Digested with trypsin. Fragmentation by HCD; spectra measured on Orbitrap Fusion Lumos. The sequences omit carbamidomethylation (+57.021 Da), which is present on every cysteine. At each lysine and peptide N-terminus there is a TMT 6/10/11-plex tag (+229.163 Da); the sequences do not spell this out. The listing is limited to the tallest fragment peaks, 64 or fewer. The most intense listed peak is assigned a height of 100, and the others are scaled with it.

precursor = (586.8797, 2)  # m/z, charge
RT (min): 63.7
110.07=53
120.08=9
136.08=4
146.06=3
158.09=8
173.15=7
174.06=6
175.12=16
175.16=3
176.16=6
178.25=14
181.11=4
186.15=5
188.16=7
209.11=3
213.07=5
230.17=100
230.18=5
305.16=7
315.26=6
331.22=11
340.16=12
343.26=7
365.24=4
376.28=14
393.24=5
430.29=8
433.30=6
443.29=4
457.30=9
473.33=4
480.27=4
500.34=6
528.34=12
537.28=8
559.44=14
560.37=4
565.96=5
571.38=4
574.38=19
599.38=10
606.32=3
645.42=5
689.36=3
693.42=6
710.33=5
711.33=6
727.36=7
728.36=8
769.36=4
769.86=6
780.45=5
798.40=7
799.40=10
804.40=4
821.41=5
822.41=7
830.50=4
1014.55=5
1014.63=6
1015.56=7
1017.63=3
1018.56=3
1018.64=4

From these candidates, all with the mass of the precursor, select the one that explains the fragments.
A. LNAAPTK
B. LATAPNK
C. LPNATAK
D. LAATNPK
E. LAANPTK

Candidate A: LNAAPTK.

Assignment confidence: fairly confident, 95%
Peaks accounted for: 376.28 -> y1, 574.38 -> y3, 645.42 -> y4, 830.50 -> y6, 343.26 -> b1, 457.30 -> b2, 528.34 -> b3, 599.38 -> b4, 780.45 -> b6-NH3, 315.26 -> a1, 500.34 -> a3, 571.38 -> a4, 230.17 -> whole tag